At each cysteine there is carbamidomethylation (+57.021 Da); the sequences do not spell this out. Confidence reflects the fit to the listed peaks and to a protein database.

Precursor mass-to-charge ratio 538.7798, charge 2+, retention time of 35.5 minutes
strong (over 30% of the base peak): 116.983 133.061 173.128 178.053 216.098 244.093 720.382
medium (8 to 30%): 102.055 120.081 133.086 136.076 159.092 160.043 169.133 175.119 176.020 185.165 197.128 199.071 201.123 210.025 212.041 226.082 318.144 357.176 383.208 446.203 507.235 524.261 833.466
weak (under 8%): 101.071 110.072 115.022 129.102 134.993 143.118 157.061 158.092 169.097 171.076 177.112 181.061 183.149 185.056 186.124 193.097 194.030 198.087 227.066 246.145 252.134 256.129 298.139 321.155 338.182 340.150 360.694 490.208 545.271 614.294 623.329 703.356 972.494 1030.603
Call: NEIPVWYR
Confidence: almost certain
Modified residues: none | Formula: C51H73N13O13 | Share of listed intensity explained: 51% | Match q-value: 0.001 | Neutral mass: 1075.545 Da | Residues the ladder does not order: N1-E2
Identified fragments: 102.055 -> immonium E | 136.076 -> immonium Y | 158.092 -> y1-NH3 | 159.092 -> immonium W | 169.133 -> internal PV-CO | 175.119 -> y1 | 197.128 -> internal PV | 216.098 -> a2 | 226.082 -> b2-H2O | 227.066 -> b2-NH3 | 244.093 -> b2 | 321.155 -> y2-NH3 | 338.182 -> y2 | 340.150 -> b3-NH3 | 357.176 -> b3 | 360.694 -> y5^2 | 383.208 -> internal PVW | 507.235 -> y3-NH3 | 524.261 -> y3 | 623.329 -> y4 | 703.356 -> y5-NH3 | 720.382 -> y5 | 833.466 -> y6

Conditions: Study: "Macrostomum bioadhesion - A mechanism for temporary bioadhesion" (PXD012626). Sample source (organism): Macrostomum lignano. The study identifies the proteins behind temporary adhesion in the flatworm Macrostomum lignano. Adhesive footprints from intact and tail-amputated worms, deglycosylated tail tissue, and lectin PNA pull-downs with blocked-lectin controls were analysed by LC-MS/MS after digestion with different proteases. The sample: strain: DV1; material: adhesive footprints. Proteolytic enzyme: trypsin. Which instrument and fragmentation? Q Exactive and HCD.